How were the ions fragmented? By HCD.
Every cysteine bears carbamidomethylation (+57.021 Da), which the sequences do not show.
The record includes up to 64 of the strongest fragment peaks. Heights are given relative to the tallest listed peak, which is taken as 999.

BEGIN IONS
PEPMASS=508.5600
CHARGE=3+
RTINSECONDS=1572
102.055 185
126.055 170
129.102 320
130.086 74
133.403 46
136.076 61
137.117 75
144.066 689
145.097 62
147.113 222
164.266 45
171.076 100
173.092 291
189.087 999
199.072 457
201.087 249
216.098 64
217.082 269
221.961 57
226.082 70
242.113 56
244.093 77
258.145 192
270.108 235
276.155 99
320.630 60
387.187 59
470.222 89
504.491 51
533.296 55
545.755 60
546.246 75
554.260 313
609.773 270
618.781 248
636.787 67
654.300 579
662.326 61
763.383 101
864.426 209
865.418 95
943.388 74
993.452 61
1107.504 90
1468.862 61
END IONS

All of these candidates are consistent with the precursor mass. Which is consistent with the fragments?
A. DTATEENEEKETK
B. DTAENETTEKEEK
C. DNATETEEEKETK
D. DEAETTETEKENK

B.

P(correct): 99%
Matched peaks: y(1) +K at 147.113; y(2) +E at 276.155; y(4) +KE at 533.296; y(5) +E at 662.326; y(6) +T at 763.383; y(7) +T at 864.426; y(9) +NE at 1107.504; y(9)²⁺ at 554.260; y(10)²⁺ +E at 618.781; y(11)²⁺ +A at 654.300; y(12)³⁺ +T at 470.222; b(2) +DT at 217.082; y(1)-H2O at 129.102; y(1)-NH3 at 130.086; y(2)-H2O at 258.145; y(3)-H2O at 387.187; y(9)-NH3²⁺ at 545.755; y(10)-H2O²⁺ at 609.773; b(2)-H2O at 199.072; b(3)-H2O at 270.108; a(2) at 189.087; int. TA-CO at 145.097; int. TA at 173.092; int. AE at 201.087; int. EN-CO at 216.098; int. EN-H2O at 226.082; int. EN at 244.093; E immonium at 102.055